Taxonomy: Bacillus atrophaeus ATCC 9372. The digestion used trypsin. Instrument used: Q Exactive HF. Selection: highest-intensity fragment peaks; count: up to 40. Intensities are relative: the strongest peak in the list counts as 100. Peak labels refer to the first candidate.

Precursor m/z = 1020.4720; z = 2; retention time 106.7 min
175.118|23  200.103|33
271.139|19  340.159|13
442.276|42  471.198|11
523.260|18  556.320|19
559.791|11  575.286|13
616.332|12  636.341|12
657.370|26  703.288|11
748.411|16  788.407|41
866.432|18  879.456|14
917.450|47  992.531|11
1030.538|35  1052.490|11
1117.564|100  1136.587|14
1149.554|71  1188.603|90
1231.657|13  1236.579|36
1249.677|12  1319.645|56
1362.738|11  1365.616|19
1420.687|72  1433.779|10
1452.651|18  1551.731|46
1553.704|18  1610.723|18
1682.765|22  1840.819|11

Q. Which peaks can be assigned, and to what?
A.
ion	m/z
y1	175.118
b2	200.103
b3	271.139
b4-18	340.159
y4	442.276
b5-18	471.198
y5	556.320
y6	657.370
b7-18	703.288
y7	788.407
y8	917.450
y9	1030.538
y10	1117.564
y11	1188.603
y12	1319.645
y13	1420.687
y14	1551.731
y15	1682.765

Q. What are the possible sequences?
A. AQASMMTMASLEMTNPAVR
Probability: 0.99

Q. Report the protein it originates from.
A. Spore coat protein (BATR1942_02180, A0ABM5LUP9), residues 107 to 125.

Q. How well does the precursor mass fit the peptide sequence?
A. The deviation from the calculated m/z of 1020.4727 is -0.7 ppm.

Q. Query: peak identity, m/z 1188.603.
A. Peak m/z 1188.603 -> y11: the last 11 residues (ASLEMTNPAVR), charge 1+.